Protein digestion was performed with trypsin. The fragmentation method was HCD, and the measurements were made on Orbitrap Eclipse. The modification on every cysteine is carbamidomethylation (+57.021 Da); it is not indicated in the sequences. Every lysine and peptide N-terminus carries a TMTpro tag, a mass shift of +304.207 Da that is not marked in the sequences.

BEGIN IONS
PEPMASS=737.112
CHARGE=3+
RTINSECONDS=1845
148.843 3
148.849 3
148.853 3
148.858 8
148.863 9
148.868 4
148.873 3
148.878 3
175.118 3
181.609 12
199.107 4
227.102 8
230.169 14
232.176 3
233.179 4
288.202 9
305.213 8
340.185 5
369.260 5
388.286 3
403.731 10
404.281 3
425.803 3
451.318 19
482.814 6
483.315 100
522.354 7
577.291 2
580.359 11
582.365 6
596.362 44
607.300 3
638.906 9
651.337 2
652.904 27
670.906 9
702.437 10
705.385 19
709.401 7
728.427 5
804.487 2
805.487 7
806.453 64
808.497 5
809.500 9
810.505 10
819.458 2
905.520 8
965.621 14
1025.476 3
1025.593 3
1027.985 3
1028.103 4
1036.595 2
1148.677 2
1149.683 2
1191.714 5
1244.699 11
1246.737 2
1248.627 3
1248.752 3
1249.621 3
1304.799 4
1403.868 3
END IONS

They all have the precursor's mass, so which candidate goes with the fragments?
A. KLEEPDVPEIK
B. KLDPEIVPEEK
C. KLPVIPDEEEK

Choice B (KLDPEIVPEEK). Matched ions (b and y): 3 for A, 17 for B and 5 for C.

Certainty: 0.99
Fragment assignments: 199.107 is internal PE-CO, 227.102 is internal PE, 305.213 is intact tag, 340.185 is internal PEI, 369.260 is b1++, 403.731 is y4++, 425.803 is b2++, 451.318 is y1, 483.315 is b3++, 580.359 is y2, 596.362 is b5++, 652.904 is b6++, 702.437 is b7++, 709.401 is y3, 806.453 is y4, 905.520 is y5, 965.621 is b3, 1191.714 is b5, 1244.699 is y8, 1304.799 is b6, 1403.868 is b7